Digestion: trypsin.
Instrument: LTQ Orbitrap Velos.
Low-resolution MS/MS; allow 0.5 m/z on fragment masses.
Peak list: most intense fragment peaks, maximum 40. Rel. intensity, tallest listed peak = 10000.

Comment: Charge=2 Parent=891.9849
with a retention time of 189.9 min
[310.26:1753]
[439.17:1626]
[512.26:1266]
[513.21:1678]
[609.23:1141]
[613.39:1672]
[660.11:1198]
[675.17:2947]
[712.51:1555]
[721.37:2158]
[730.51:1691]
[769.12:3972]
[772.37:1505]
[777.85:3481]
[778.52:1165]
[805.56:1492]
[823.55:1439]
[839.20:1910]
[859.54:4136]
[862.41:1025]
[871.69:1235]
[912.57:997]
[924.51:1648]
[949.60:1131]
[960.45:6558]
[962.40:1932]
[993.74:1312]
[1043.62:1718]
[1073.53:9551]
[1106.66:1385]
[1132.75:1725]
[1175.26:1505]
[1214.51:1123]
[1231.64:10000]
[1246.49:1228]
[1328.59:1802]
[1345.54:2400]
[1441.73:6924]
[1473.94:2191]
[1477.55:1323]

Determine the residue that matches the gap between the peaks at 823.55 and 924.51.
Between the peaks lies a gap of 100.96, matching threonine (T), for which the residue mass is 101.05.

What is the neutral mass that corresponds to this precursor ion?
1781.955 Da, found by subtracting 1.00728 from the m/z and multiplying the difference by 2.

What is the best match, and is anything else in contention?
1. LDLPLGTITSLFSDYK (99%)

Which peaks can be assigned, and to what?
y2 310.26
b4 439.17
y4 512.26
b6 609.23
y13-H2O 2+ 712.51
y13 2+ 721.37
y14-H2O 2+ 769.12
y6 772.37
y14 2+ 777.85
b8-H2O 805.56
b8 823.55
y7 859.54
b9 924.51
y8 960.45
y9 1073.53
b11-H2O 1106.66
y11-NH3 1214.51
y11 1231.64
y13 1441.73

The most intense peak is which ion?
The annotation at m/z 1231.64 is y11, which stands for the last 11 residues (GTITSLFSDYK), charge 1+.

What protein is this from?
Prolyl endopeptidase (CGC20_18710, A0A3Q8IJI4), residues 370 to 385.

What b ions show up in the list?
b4, b6, b8 and b9.

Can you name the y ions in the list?
y2, y4, y6, y7, y8, y9, y11, y13 and y14.